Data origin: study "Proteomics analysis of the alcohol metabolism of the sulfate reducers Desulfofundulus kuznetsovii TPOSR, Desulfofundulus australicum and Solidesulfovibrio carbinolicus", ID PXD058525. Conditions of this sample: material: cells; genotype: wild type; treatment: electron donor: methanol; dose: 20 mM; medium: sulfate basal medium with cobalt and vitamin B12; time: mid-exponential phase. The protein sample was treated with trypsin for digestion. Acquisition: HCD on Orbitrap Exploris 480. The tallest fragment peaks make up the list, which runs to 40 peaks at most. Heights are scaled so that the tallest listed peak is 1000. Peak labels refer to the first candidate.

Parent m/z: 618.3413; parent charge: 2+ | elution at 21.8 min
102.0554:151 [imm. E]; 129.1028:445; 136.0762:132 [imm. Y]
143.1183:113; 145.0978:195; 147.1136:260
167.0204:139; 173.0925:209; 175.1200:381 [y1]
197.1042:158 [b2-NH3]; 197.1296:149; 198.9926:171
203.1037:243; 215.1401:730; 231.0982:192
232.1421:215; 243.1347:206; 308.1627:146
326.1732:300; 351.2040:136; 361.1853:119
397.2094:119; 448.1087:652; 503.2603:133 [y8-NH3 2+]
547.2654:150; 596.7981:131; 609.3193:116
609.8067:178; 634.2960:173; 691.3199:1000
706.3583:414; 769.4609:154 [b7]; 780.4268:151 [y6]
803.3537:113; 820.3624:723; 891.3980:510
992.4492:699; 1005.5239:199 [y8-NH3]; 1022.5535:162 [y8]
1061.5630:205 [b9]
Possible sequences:
- GRLETLVYER [0.90]
Modified residues: none
Chemical formula: C54H90N16O17
Calculated monoisotopic mass: 1234.6670 Da
Error: +0.9 ppm
Intensity explained: 17%
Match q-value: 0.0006
Protein match: histidine kinase (C3Y92_05040, A0A4P6HL58)
Residues: 168-177
Measured neutral mass: 1234.668 Da
Apparently also in the isolation window: ELTAEGSWEGR, 2+, precursor 617.79. Ions: y2 232.1421, b2 243.1347, y3 361.1853, y4 547.2654, y5 634.2960, y6 691.3199, y7 820.3624, y8 891.3980, y9 992.4492